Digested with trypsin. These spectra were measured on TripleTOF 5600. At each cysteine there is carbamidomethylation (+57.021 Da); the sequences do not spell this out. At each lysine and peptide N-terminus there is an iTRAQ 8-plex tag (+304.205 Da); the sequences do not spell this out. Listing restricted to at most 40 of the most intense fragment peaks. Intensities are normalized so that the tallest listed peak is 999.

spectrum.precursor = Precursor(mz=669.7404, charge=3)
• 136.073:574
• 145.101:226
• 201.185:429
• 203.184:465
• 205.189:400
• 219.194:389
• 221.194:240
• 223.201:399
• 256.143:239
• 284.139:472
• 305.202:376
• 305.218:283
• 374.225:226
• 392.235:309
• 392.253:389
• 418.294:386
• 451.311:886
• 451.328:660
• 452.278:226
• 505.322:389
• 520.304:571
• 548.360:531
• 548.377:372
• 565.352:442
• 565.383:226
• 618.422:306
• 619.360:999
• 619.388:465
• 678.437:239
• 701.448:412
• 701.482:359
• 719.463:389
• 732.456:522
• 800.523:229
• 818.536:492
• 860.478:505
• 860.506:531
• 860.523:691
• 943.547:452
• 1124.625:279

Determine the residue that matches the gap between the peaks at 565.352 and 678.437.
That is a gap of 113.085, so it matches leucine or isoleucine (L/I) (residue mass 113.084).

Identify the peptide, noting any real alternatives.
  SILTVPWVELGGK (0.99)

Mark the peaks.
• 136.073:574 ?
• 145.101:226 ?
• 201.185:429 ?
• 203.184:465 ?
• 205.189:400 ?
• 219.194:389 ?
• 221.194:240 ?
• 223.201:399 ?
• 256.143:239 ?
• 284.139:472 ?
• 305.202:376 ?
• 305.218:283 ?
• 374.225:226 ?
• 392.235:309 b1
• 392.253:389 ?
• 418.294:386 ?
• 451.311:886 y1
• 451.328:660 ?
• 452.278:226 ?
• 505.322:389 b2
• 520.304:571 ?
• 548.360:531 ?
• 548.377:372 ?
• 565.352:442 y3
• 565.383:226 ?
• 618.422:306 ?
• 619.360:999 ?
• 619.388:465 ?
• 678.437:239 y4
• 701.448:412 b4-H2O
• 701.482:359 ?
• 719.463:389 b4
• 732.456:522 ?
• 800.523:229 b5-H2O
• 818.536:492 b5
• 860.478:505 ?
• 860.506:531 ?
• 860.523:691 ?
• 943.547:452 ?
• 1124.625:279 ?

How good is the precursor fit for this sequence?
Calculation gives m/z 669.7415, hence an error of -1.6 ppm.

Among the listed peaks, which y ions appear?
y1, y3 and y4.

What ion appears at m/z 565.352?
m/z 565.352 = y3; the last 3 residues (GGK), charge 1+.

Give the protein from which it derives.
Oxysterol-binding protein (OSBPL11, A0ABI7XHX9), residues 625 to 637.